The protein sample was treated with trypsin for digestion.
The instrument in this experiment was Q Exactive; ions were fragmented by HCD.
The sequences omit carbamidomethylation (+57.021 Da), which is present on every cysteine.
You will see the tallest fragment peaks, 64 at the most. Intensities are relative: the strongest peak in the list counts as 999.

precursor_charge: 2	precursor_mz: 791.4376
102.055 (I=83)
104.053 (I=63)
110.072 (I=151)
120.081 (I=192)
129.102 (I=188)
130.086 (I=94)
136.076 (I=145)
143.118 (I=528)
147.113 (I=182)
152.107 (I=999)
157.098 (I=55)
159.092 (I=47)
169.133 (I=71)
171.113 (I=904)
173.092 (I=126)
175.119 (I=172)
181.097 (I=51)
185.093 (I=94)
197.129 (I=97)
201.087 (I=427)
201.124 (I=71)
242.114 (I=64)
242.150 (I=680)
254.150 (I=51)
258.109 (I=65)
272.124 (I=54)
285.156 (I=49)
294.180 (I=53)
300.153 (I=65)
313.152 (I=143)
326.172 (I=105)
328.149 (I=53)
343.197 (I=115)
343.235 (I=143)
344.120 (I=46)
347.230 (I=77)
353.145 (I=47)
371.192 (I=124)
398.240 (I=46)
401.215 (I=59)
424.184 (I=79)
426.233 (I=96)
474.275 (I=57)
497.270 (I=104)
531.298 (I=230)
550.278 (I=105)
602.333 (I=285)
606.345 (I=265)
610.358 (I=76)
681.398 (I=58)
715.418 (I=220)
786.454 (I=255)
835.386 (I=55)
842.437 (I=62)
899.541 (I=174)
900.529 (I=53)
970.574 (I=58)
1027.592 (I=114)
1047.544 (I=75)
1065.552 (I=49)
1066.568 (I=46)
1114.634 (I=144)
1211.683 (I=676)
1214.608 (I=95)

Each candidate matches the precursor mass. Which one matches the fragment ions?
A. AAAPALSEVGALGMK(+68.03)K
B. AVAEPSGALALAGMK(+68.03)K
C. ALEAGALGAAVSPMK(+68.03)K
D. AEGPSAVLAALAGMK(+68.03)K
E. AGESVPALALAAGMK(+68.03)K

(B)

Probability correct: 99%
Explained peaks: {"E immonium": 102.055, "M immonium": 104.053, "y1-18": 129.102, "y1-17": 130.086, "a2": 143.118, "y1": 147.113, "PS-28 internal": 157.098, "b2": 171.113, "AE-28 internal": 173.092, "PS internal": 185.093, "AE internal": 201.087, "PSG internal": 242.114, "b3": 242.150, "VAE internal": 300.153, "PSGA internal": 313.152, "a4": 343.197, "y2": 343.235, "b4": 371.192, "PSGAL internal": 426.233, "y3": 474.275, "PSGALA internal": 497.270, "y4": 531.298, "y5": 602.333, "y12^2+": 606.345, "y6": 715.418, "y7": 786.454, "y8": 899.541, "y9": 970.574, "y10": 1027.592, "y11": 1114.634, "y12": 1211.683}